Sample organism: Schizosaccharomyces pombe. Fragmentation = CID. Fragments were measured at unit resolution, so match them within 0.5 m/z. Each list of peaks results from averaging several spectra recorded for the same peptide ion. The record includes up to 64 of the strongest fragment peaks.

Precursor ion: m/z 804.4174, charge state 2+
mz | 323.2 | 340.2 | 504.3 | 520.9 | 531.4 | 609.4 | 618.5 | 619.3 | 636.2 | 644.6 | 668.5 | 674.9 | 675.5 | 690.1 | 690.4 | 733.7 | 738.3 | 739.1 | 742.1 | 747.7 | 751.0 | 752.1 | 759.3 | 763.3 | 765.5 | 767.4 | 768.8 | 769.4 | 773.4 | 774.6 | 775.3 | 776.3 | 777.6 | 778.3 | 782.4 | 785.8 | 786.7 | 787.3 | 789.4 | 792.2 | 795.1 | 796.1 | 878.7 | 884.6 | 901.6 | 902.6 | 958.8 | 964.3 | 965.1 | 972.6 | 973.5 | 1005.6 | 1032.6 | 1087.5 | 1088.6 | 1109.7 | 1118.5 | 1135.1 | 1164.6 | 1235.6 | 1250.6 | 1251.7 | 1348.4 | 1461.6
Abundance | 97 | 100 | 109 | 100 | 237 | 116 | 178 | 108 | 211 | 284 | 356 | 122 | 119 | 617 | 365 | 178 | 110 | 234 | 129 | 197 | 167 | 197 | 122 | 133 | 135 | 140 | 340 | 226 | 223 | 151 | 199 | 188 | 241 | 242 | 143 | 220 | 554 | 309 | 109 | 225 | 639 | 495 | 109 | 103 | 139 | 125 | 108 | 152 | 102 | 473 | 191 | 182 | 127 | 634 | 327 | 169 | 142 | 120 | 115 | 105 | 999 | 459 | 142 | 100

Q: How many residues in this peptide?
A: 14 residues in total.

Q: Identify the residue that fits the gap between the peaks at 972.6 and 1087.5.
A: Gap 114.9: aspartate (D), residue mass 115.0.

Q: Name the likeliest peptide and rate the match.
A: NDKYDAQELSAILK (prob. 0.99)

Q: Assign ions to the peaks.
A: y11 = 1250.6 | parent-H2O^2 = 795.1 | y10 = 1087.5 | y12^2 = 690.1 | y9 = 972.6 | y11+i = 1251.7 | y10+i = 1088.6 | y5 = 531.4 | y7 = 773.4 | b5 = 636.2 | y9+i = 973.5 | b8 = 964.3 | y8 = 901.6 | b12^2 = 674.9 | b10 = 1164.6 | b11 = 1235.6 | b3-H2O = 340.2 | b13 = 1461.6